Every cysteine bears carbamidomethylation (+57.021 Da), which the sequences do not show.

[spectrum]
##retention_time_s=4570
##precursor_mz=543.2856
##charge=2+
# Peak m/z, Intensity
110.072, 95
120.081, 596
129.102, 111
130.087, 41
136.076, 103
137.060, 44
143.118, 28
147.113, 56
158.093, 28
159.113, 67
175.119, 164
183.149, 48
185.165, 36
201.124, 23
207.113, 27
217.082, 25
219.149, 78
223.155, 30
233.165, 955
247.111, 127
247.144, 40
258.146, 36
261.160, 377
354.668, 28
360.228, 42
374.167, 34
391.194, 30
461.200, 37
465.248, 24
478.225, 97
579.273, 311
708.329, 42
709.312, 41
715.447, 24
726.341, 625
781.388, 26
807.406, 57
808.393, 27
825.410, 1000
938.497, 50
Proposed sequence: FIVFTSSER
Match probability: 99%
Could also be: none found
Mods: none; Chemical formula: C50H76N12O15; Intensity explained: 83%; From protein: Flavin-dependent thymidylate synthase (thyX, A0AAI8MPN2); Species: Helicobacter cinaedi; Neutral mass: 1084.557 Da; Stretches of unproven order: S7-E8
Marked peaks:
y1 175.119
y3 391.194
y4 478.225
y5 579.273
y6 726.341
y7 825.410
y8 938.497
b2 261.160
b3 360.228
y1-NH3 158.093
y3-NH3 374.167
y4-NH3 461.200
y6-H2O 708.329
y6-NH3 709.312
y6-H2O++ 354.668
y7-H2O 807.406
a2 233.165
internal-SE 217.082
internal-VF-CO 219.149
internal-VF 247.144
Imm-F 120.081

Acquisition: The biological source of the sample is Helicobacter cinaedi CCUG 18818 = ATCC BAA-847. The sample: strain: ATCC BAA-847. Proteolysis: trypsin. These spectra were measured on Q Exactive HF.